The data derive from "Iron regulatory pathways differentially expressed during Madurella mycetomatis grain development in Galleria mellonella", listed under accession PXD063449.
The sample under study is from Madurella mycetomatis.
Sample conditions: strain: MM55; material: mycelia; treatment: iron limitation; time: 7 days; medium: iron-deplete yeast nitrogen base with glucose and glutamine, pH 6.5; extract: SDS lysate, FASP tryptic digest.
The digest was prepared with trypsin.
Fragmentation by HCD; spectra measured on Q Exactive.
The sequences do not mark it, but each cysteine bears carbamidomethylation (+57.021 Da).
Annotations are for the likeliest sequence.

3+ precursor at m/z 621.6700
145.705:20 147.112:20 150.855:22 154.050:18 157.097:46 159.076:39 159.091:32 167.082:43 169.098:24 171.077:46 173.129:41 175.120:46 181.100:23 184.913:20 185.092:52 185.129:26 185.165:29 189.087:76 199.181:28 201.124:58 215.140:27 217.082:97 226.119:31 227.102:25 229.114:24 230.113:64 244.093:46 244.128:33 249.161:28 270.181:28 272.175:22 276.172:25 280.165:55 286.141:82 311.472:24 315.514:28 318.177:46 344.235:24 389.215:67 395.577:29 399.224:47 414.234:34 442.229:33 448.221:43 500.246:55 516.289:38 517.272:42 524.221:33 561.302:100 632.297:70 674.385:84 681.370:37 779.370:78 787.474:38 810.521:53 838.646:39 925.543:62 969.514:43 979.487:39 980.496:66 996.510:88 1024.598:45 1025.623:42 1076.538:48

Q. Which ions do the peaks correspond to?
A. {"y1": 147.112, "y3": 318.177, "y4": 389.215, "y5": 517.272, "y6": 632.297, "y7": 779.370, "y9": 979.487, "y10": 1076.538, "b2": 276.172, "b4": 448.221, "b5": 561.302, "b6": 674.385, "b7": 787.474, "y2-NH3": 244.128, "y5-NH3": 500.246, "int GDI": 286.141, "int GDII": 399.224, "int KGDI": 414.234}

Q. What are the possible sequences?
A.
* FKGDIIIPSLFDQAGNK | very high, 99%

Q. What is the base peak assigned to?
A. The identity of the m/z 561.302 peak is b5: the first 5 residues (FKGDI), charge 1+.

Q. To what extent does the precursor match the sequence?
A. Calc. m/z 621.6719, error -3.0 ppm.